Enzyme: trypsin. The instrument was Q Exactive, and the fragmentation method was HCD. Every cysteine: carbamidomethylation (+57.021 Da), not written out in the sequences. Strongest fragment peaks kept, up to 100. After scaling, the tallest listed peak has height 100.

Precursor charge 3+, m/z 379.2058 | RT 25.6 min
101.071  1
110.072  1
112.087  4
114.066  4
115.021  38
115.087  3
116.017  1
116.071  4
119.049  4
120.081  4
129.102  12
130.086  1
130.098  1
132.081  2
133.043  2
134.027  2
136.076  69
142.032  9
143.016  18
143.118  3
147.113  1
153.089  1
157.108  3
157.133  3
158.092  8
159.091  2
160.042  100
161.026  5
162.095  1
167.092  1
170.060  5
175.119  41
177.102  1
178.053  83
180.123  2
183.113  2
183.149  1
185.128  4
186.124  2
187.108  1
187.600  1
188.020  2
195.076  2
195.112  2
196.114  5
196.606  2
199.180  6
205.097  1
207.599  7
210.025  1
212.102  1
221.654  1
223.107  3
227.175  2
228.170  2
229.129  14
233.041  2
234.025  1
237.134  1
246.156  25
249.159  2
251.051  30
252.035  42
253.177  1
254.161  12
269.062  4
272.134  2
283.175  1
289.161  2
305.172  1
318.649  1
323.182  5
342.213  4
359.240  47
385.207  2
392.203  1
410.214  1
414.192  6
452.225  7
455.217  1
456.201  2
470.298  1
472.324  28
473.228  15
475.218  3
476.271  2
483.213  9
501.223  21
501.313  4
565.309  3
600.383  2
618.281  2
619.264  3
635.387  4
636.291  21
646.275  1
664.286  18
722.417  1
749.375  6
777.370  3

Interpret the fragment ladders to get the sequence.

The precursor's neutral mass is 1134.596 Da, given m/z 379.2058 and charge 3+.

Reading from the C-terminal end, the y series starts at water plus a proton (19.018):
y1 175.119: +156.101 = R
y2 246.156: +71.037 = A
y3 359.240: +113.084 = L/I
y4 472.324: +113.084 = L/I
y5 635.387: +163.063 = Y
y6 722.417: +87.030 = S
Difference between MH+ and the last y ion: 413.19 = a stretch that the mass alone does not identify

Take a proton (1.007) as the start and read the b series from the N-terminus:
b2 254.161: +253.154 = tentatively P + R, order unknown
b3 414.192: +160.031 = C(+57.02)
b4 501.223: +87.031 = S
b5 664.286: +163.063 = Y
b6 777.370: +113.084 = L/I
From: last b ion; to: whole peptide (MH+ - H2O); difference: 340.22 = a stretch that the mass alone does not identify

These singly charged ions give only part of the sequence: <gap 253.154>CSYLLAR. Mass does not tell L from I, so L stands for either.

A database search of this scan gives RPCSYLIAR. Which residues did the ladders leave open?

253.154 = RP (calculated 253.154)
The peptide's calculated mass is 1134.597 Da.

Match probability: 99%
Peak assignments:
112.087: imm R-NH3
133.043: imm C(cam)
136.076: imm Y
157.108: y1-H2O
158.092: y1-NH3
175.119: y1
180.123: y3++
207.599: b3++
229.129: y2-NH3
237.134: b2-NH3
246.156: y2
254.161: b2
342.213: y3-NH3
359.240: y3
414.192: b3
472.324: y4
473.228: a4
483.213: b4-H2O
501.223: b4
635.387: y5
636.291: a5
646.275: b5-H2O
664.286: b5
722.417: y6
749.375: a6
777.370: b6